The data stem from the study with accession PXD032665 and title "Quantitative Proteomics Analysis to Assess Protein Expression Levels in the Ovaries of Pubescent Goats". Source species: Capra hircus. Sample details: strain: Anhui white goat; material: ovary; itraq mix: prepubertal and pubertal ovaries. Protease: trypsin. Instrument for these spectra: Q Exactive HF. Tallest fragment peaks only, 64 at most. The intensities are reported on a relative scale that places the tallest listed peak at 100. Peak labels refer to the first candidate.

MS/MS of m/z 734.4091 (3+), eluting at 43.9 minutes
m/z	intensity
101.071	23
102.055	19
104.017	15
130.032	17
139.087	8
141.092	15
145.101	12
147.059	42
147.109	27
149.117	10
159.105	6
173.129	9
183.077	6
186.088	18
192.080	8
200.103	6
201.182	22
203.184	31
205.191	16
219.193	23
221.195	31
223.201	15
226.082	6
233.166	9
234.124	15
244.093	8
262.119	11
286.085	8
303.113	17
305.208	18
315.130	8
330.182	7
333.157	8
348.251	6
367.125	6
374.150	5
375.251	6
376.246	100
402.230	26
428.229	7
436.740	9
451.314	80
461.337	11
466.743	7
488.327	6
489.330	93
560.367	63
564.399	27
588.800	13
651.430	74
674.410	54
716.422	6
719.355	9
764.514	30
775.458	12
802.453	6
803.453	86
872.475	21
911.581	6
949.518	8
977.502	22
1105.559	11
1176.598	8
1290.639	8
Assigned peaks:
- immonium Q, 101.07
- immonium E, 102.06
- internal AN, 186.09
- internal QA, 200.10
- internal NE-H2O, 226.08
- internal NF-CO, 234.12
- internal NE, 244.09
- internal NF, 262.12
- whole tag, 305.21
- internal ANE, 315.13
- internal ANF, 333.16
- a(1), 348.25
- internal C[Propionamide]QA, 374.15
- b(1), 376.25
- y(1), 451.31
- a(2), 461.34
- b(2), 489.33
- b(3), 560.37
- y(2), 564.40
- y(3), 651.43
- b(4), 674.41
- y(4), 764.51
- a(5), 775.46
- b(5), 803.45
- y(5), 911.58
- b(6), 977.50
- b(7), 1105.56
- b(8), 1176.60
- b(9), 1290.64
Best match: [iTRAQ8plex]-AIANEC[Propionamide]QANFISIK[iTRAQ8plex] (confidence 0.90)
PTMs: an iTRAQ 8-plex tag on the N-terminus, propionamide on C6 and an iTRAQ 8-plex tag on K14
Molecular formula: C83[13C]14H161N25[15N]2O28S
Monoisotopic mass: 2200.2135 Da
Precursor error: -3.7 ppm
Intensity explained: 63%
Backbone bonds with an ion: 13 of 13
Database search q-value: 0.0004
Neutral mass: 2200.205 Da